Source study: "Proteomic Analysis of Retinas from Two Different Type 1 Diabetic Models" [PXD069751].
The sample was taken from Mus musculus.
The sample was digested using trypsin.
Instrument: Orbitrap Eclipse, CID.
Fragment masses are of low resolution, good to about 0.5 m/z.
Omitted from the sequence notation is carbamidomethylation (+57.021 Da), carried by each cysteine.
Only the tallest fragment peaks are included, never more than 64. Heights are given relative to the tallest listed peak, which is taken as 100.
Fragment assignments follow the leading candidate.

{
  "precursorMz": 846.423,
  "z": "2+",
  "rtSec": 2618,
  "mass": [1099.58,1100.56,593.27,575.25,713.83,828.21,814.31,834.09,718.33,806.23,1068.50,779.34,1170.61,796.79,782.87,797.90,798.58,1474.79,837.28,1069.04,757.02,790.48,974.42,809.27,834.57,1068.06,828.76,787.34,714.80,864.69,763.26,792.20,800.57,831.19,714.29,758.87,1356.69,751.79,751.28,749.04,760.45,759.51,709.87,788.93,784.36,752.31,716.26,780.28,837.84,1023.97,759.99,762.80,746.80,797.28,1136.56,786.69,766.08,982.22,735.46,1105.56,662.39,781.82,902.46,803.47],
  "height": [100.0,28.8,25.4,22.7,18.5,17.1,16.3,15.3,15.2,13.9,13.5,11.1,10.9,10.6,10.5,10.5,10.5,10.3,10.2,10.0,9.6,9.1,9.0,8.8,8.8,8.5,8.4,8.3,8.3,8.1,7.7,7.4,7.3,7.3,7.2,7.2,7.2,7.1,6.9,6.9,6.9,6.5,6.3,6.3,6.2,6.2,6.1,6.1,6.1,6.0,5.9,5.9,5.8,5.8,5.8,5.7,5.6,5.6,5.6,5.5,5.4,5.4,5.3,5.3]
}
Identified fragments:
- 1099.58: y10
- 1100.56: y10 13C
- 593.27: b6
- 575.25: b6-H2O
- 718.33: y6
- 1170.61: y11
- 1474.79: b14
- 837.28: parent-H2O^2
- 974.42: b10
- 1356.69: y13
- 760.45: y14^2
- 662.39: a7
Peptide candidates:
1. TAYDAAPQGVNSWLAK	fairly confident, 90%
Modifications: none | Chemical formula: C76H114N20O24 | Monoisotopic mass: 1690.8315 Da | Explained intensity: 37% | Cleavages seen: 6 of 15 | Precursor neutral mass: 1690.831 Da | Specificity: one end was not made by the enzyme